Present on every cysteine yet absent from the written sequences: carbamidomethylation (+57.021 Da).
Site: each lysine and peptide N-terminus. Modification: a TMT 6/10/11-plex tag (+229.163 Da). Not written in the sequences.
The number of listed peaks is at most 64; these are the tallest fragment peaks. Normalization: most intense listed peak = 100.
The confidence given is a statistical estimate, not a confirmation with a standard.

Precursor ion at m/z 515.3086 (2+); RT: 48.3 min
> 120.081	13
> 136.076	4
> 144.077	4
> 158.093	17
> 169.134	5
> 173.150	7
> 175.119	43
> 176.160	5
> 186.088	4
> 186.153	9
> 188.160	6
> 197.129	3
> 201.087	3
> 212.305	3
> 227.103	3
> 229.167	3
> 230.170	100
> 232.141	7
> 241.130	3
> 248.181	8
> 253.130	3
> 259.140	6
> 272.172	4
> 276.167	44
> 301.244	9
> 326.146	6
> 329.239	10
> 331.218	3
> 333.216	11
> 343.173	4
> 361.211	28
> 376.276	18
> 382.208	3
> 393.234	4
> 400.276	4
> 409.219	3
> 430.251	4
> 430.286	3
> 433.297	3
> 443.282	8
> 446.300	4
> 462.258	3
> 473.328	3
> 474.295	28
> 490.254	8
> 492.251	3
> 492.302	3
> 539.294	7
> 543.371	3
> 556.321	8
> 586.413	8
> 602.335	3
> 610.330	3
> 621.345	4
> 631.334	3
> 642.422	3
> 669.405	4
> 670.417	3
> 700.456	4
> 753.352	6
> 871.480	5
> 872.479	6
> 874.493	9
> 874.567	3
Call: MLPVGQR (prob. 95%)
Calculated mass: 1028.6004 Da; Bonds covered: 4 of 6; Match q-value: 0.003; Protein: Cordon-bleu protein-like 1 (Cobll1, Q3UMF0); Residues: 844-850; Precursor neutral mass: 1028.603 Da
Fragment ions: y1 (175.119), y5 (556.321), y6 (669.405), b1 (361.211), b2 (474.295), b4 (670.417), y1-NH3 (158.093), y3-NH3 (343.173), y5-NH3 (539.294), a1 (333.216), a2 (446.300), a4 (642.422), internal PVGQ (382.208), tag ion (230.170)

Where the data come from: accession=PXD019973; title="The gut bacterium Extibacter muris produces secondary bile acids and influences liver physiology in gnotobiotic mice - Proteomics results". Sampled organism(s): Mus musculus. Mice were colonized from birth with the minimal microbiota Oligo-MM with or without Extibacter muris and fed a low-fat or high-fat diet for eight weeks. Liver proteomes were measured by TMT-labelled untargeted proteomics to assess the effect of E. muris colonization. The sample: material: liver. The digesting enzyme was trypsin. Spectra from Q Exactive HF.